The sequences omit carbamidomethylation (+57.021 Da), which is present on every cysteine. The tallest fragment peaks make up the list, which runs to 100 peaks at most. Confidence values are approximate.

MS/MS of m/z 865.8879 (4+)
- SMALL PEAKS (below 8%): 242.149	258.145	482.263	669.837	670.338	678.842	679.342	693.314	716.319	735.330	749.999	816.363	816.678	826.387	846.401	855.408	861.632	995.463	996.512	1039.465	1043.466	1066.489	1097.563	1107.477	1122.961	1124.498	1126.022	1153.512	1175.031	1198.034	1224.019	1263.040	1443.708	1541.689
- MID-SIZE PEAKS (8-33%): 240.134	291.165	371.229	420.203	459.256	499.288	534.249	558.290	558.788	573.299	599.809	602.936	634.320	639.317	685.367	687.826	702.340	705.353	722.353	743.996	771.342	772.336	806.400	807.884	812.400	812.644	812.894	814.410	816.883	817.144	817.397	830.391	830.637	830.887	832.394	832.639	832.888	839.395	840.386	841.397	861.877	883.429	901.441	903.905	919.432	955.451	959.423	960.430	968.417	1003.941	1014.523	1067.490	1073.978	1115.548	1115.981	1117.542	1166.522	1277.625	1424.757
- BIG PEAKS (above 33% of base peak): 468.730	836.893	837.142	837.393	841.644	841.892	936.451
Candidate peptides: {"KEIQWESLTTS[Phospho]AAEGAHPS[Phospho]PLMPHENPASGK": "likely, 80%", "KEIQWESLTT[Phospho]SAAEGAHPS[Phospho]PLMPHENPASGK": "unlikely, 15%"}
Localization is not certain.
Protein: G-protein coupled receptor 143 (GPR143, P51810); Position in protein: 325-355; Taxon: Homo sapiens
Fragment annotation for the first candidate: 468.730 -> y9^2, 936.451 -> y9, 841.644 -> p-98^4+i, 841.892 -> p-98^4+2i, 1014.523 -> b8, 901.441 -> b7, 841.397 -> p-98^4, 639.317 -> y12^2, 903.905 -> y17^2, 1003.941 -> y19^2, 722.353 -> y14-98^2, 771.342 -> y14^2, 702.340 -> y7, 814.410 -> b6, 420.203 -> y8^2, 459.256 -> y5, 534.249 -> y10^2, 371.229 -> b3, 1067.490 -> y10, 685.367 -> b5, 960.430 -> b17^2, 291.165 -> y3, 602.936 -> y17^3, 1073.978 -> y21-98^2, 883.429 -> b7-18, 573.299 -> y6, 1277.625 -> y12, 968.417 -> y18^2, 840.386 -> y8+i, 558.788 -> b9^2+i, 499.288 -> b4, 839.395 -> y8, 861.877 -> p-17^4+i, 558.290 -> b9^2, 599.809 -> b10-18^2, 240.134 -> b2-18, 959.423 -> y18-18^2, 919.432 -> y9-17, 1541.689 -> y14, 861.632 -> p-17^4, 693.314 -> y20^3, 1097.563 -> b9-18, 1043.466 -> b19-98^2, 1124.498 -> y22-98^2, 1263.040 -> b22^2, 1039.465 -> y20^2, 1443.708 -> y14-98, 1175.031 -> y23-98^2, 679.342 -> b12-98^2+i, 258.145 -> b2, 482.263 -> b4-17, 1224.019 -> y23^2, 1122.961 -> y21^2, 242.149 -> internal IQ, 678.842 -> b12-98^2, 996.512 -> b8-18

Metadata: Species sampled: Homo sapiens. The data come from Q Exactive.